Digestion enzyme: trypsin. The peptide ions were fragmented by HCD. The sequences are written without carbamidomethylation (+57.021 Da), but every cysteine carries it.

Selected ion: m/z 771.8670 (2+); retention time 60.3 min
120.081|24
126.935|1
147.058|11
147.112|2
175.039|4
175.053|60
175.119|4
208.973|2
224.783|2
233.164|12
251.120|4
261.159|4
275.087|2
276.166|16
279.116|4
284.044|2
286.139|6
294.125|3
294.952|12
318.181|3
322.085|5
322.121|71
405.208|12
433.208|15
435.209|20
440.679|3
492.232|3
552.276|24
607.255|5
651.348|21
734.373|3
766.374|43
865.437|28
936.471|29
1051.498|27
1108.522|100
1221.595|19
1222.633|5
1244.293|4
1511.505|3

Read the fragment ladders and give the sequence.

The precursor appears at m/z 771.8670 with charge 2+; its neutral mass is 1541.719 Da.

y fragments, read from the C-terminus, starting with one water and one proton (19.018):
y1 175.119: +156.101 = R
y2 276.166: +101.047 = T
y3 405.208: +129.042 = E
y4 552.276: +147.068 = F
y5 651.348: +99.072 = V
y6 766.374: +115.026 = D
y7 865.437: +99.063 = V
y8 936.471: +71.034 = A
y9 1051.498: +115.027 = D
y10 1108.522: +57.024 = G
y11 1221.595: +113.073 = L/I
MH+ minus the last y ion: 321.13 = a gap, left open

b series, N-terminal residue first, counted from a proton (1.007):
b(n) 175.053: +174.046 = possibly S + S
b(n) 322.121: +147.068 = F
b(n) 435.209: +113.088 = L/I
b(n) 492.232: +57.023 = G
b(n) 607.255: +115.023 = D

Partial sequence: <gap 174.046>FLGDAVDVFETR. Read L as L or I.

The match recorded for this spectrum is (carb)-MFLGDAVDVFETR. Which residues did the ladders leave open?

174.046 Da is (carb)-M, whose residues add up to 174.046.
Total: 1541.718 Da calculated, 1541.719 Da from the precursor.

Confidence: 0.99
Peak annotations: 120.081 immonium F; 147.058 a1; 175.053 b1; 175.119 y1; 233.164 int FL-28; 261.159 int FL; 276.166 y2; 286.139 int LGD; 294.125 a2; 318.181 int FLG; 322.121 b2; 405.208 y3; 433.208 int FLGD; 435.209 b3; 492.232 b4; 552.276 y4; 607.255 b5; 651.348 y5; 766.374 y6; 865.437 y7; 936.471 y8; 1051.498 y9; 1108.522 y10; 1221.595 y11